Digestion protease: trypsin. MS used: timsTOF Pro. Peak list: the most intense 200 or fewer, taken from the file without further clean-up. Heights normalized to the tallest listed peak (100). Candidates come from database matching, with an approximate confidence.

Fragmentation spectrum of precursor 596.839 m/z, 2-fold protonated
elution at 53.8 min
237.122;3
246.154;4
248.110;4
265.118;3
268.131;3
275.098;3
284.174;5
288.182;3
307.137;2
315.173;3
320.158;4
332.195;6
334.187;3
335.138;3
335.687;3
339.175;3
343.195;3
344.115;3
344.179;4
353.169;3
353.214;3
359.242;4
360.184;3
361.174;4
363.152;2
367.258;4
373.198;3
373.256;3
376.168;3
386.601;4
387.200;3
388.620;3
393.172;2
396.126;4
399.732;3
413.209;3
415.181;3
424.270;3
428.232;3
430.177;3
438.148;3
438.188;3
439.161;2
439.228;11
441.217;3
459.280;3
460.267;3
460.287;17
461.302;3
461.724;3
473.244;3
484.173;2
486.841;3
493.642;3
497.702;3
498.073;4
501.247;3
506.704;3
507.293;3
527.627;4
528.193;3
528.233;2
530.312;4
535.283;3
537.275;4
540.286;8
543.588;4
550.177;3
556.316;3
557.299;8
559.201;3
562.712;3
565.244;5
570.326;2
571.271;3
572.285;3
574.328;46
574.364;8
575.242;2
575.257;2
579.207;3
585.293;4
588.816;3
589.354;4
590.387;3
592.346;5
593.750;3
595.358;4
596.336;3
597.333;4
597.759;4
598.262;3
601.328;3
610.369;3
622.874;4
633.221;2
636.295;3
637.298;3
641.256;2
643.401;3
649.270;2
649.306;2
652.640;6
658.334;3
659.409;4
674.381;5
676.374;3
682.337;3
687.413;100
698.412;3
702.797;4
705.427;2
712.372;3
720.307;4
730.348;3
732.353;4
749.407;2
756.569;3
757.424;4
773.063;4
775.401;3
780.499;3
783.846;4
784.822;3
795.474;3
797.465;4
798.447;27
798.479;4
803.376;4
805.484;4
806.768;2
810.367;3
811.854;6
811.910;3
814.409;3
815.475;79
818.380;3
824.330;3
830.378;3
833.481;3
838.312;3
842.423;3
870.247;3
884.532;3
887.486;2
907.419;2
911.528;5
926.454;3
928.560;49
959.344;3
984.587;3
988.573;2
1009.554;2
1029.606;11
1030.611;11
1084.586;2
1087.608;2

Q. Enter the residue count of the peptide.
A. It contains 10 residues.

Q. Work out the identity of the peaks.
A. 237.12 -> a2, 246.15 -> y2, 265.12 -> b2, 343.20 -> internal TLQ, 359.24 -> y3, 399.73 -> y7-NH3^2+, 460.29 -> y4, 556.32 -> y5-H2O, 557.30 -> y5-NH3, 574.33 -> y5, 601.33 -> b5-H2O, 687.41 -> y6, 797.47 -> y7-H2O, 798.45 -> y7-NH3, 815.48 -> y7, 911.53 -> y8-NH3, 928.56 -> y8, 1029.61 -> y9, 1030.61 -> y9 13C

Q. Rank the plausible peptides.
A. YTLQINTLAR (prob. 99%)

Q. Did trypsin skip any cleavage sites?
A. Count: 0.

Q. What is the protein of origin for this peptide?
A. Hydroperoxide isomerase ALOXE3-like (LOC118941428, A0A8C7T1E9, Oncorhynchus mykiss), residues 416 to 425; it is shared, with other genes numbering 11.

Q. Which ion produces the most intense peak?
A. For m/z 687.413, the assignment is y6: the last 6 residues (INTLAR), charge 1+.

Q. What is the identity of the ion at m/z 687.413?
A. The identity of the m/z 687.413 peak is y6: the last 6 residues (INTLAR), charge 1+.